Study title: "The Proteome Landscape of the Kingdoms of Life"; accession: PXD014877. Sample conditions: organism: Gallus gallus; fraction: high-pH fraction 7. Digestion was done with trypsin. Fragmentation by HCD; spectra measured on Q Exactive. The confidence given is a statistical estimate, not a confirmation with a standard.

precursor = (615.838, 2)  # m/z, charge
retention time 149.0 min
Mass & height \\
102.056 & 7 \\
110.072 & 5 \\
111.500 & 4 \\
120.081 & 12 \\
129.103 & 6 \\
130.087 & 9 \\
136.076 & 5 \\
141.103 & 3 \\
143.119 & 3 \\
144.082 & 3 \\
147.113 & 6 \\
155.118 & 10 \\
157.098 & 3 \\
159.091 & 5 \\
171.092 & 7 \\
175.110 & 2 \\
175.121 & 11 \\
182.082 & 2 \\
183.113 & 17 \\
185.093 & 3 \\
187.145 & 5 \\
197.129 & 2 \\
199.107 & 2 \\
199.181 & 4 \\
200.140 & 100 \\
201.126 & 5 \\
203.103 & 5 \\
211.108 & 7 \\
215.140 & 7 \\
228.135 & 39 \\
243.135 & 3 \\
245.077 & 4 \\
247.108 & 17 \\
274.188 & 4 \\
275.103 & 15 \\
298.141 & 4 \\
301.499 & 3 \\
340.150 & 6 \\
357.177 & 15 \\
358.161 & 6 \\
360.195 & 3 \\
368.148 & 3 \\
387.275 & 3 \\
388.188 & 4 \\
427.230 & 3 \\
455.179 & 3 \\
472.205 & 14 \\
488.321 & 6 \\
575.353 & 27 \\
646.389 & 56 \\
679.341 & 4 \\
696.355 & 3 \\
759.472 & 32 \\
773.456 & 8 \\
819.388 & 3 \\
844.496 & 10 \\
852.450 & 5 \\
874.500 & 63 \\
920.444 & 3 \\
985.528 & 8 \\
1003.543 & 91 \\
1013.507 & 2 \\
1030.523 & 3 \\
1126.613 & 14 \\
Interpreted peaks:
175.121 y1
274.188 y2
387.275 y3
488.321 y4
575.353 y5
646.389 y6
759.472 y7
874.500 y8
1003.543 y9
228.135 b2
357.177 b3
472.205 b4
985.528 y9-H2O
211.108 b2-NH3
340.150 b3-NH3
455.179 b4-NH3
200.140 a2
187.145 internal-TL-CO
197.129 internal-TL-H2O
215.140 internal-TL
243.135 internal-LE
245.077 internal-ED
358.161 internal-LED
102.056 immonium E
Ranked matches: {"NLEDIASTLVR": "99%"}
PTMs: none; Molecular formula: C52H91N15O19; Calculated mass: 1229.6616 Da; Intensity explained: 70%; Observed mass: 1229.661 Da; Cleavage: one end was not made by the enzyme; Order taken from the database: N1-L2